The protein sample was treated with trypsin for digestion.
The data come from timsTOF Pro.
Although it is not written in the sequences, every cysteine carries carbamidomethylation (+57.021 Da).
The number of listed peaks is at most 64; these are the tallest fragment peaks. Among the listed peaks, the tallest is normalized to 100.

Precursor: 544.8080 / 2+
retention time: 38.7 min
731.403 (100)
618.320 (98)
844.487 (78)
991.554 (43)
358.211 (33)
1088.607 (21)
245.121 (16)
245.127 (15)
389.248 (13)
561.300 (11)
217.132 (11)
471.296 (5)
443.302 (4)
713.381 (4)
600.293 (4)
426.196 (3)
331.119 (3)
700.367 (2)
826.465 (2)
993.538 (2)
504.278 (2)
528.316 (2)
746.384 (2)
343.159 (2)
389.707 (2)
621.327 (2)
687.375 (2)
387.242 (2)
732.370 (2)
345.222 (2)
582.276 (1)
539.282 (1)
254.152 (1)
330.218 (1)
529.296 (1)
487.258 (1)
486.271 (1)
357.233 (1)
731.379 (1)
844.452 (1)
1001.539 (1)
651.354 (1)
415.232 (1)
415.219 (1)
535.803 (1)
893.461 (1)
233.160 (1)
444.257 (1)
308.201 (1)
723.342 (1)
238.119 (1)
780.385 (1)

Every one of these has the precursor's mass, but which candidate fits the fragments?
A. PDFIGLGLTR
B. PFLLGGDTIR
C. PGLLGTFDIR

B, which is PFLLGGDTIR.

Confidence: high, 99%
Peak identities:
ion	m/z
y_3+	389.248
y_4+	504.278
y_5+	561.300
y_6+	618.320
y_7+	731.403
y_8+	844.487
y_9+	991.554
b_2+	245.127
b_3+	358.211
b_4+	471.296
b_5+	528.316
b_7+	700.367
y_4-H2O+	486.271
y_8-H2O+	826.465
a_2+	217.132
a_3+	330.218
a_4+	443.302
prec-H2O++	535.803
prec+	1088.607
int. LGGD	343.159